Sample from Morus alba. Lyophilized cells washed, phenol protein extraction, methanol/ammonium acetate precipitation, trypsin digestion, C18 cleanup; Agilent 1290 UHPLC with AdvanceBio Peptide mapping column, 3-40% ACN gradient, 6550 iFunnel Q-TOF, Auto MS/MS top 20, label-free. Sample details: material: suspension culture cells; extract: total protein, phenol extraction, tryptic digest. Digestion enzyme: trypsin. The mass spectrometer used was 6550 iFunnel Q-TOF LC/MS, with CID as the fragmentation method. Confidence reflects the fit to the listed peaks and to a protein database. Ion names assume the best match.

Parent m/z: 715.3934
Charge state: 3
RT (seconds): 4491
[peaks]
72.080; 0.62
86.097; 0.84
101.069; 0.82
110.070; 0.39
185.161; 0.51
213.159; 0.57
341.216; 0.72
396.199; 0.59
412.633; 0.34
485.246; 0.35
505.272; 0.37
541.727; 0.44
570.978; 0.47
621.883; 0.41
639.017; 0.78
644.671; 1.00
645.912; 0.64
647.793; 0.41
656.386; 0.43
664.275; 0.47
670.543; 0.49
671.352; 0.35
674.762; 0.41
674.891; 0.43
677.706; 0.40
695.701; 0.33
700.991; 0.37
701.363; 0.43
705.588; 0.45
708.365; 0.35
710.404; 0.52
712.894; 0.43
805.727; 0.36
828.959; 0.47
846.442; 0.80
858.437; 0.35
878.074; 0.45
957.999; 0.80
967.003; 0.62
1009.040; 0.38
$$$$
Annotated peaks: no assignments
Rank 1: no peptide assigned